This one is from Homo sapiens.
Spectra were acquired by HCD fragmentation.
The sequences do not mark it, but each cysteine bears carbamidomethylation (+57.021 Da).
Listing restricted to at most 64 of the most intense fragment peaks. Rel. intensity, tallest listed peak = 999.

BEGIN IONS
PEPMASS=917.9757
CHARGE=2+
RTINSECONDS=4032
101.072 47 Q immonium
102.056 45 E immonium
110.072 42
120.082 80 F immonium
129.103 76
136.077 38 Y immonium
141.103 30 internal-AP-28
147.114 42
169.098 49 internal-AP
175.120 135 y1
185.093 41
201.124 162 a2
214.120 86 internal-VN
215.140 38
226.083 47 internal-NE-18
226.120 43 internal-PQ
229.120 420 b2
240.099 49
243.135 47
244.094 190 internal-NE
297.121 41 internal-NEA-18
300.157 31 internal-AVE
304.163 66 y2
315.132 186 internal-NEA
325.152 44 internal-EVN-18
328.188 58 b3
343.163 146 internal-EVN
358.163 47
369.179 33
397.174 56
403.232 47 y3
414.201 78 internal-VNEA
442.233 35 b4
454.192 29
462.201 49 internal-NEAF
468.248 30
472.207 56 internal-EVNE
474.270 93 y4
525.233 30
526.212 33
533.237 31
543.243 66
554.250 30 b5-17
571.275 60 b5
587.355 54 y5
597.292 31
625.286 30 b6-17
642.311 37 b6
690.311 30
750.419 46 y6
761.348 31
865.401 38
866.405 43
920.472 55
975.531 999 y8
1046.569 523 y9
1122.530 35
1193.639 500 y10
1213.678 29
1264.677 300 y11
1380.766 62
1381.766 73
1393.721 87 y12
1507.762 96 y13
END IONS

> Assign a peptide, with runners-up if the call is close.
VEVNEAFAPQYLAVER
Conf.: high, 99%